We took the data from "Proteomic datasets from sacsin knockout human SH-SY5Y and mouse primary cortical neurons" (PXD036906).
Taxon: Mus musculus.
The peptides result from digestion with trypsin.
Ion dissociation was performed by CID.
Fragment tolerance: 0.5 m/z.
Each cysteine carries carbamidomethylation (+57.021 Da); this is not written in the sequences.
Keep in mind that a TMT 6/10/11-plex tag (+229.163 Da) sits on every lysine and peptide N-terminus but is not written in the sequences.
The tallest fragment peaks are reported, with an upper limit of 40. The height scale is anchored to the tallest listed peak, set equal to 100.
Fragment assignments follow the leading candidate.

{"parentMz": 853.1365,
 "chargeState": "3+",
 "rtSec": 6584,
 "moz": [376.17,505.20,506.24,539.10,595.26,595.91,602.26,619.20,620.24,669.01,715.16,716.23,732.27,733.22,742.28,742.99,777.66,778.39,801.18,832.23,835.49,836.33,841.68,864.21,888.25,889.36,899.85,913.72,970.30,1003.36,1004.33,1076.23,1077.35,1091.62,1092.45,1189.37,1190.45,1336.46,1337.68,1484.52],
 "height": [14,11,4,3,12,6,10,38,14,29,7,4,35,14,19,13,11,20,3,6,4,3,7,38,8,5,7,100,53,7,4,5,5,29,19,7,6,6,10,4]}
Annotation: {"376.17": "y1", "505.20": "y2", "619.20": "y3", "732.27": "y4", "888.25": "y6", "1003.36": "y7", "801.18": "b5", "1189.37": "b8", "595.26": "b8²⁺", "1336.46": "b9", "669.01": "b9²⁺", "742.28": "b10²⁺", "778.39": "b11²⁺", "835.49": "b12²⁺", "864.21": "b13²⁺", "913.72": "b14²⁺", "970.30": "b15²⁺", "1091.62": "b17²⁺", "602.26": "y9-H2O²⁺ or y3-NH3", "506.24": "y2+i", "620.24": "y3+i", "733.22": "y4+i", "889.36": "y6+i", "1004.33": "y7+i", "1190.45": "b8+i"}
Putative peptide: LSLEEFQLFFADGVLNEK - high, 99%
Formula: C114[13C]8H187N23[15N]2O34
Monoisotopic mass: 2556.3881 Da
Error: -0.2 ppm
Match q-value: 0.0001
Protein: N-terminal EF-hand calcium-binding protein 2 (Necab2, Q91ZP9)
Location: 83-100
Species: Mus musculus